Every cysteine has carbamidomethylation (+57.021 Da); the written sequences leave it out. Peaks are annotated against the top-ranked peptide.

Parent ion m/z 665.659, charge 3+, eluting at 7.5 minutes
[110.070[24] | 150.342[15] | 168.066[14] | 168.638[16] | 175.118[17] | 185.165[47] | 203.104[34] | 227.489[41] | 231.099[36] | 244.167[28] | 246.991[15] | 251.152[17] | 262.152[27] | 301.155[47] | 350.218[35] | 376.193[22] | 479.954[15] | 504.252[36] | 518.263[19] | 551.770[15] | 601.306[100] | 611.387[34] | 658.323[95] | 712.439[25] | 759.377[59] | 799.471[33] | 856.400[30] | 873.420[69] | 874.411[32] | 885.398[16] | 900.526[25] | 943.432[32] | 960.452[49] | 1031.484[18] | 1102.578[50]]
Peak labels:
* 110.07 = immonium H
* 175.12 = y(1)
* 185.17 = a(2)
* 251.15 = LH internal
* 262.15 = y(2)
* 301.16 = y(5)++
* 350.22 = b(3)
* 376.19 = y(3)
* 504.25 = y(4)
* 518.26 = b(9)++
* 601.31 = y(5)
* 658.32 = y(6)
* 759.38 = y(7)
* 856.40 = y(8)-NH3
* 873.42 = y(8)
* 943.43 = y(9)-NH3
* 960.45 = y(9)
* 1031.48 = y(10)
Best hit: VLHKNEENASNTGPQNSR
Estimated probability: 0.99
Molecular formula: C80H131N29O31 | Cleavages seen: 11 of 17

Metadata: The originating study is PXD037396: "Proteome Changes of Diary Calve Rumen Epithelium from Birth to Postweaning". The sample was taken from Bos taurus. Experimental condition: strain: Holstein; material: rumen epithelium. The digest was prepared with trypsin. Acquired on Q Exactive HF with HCD.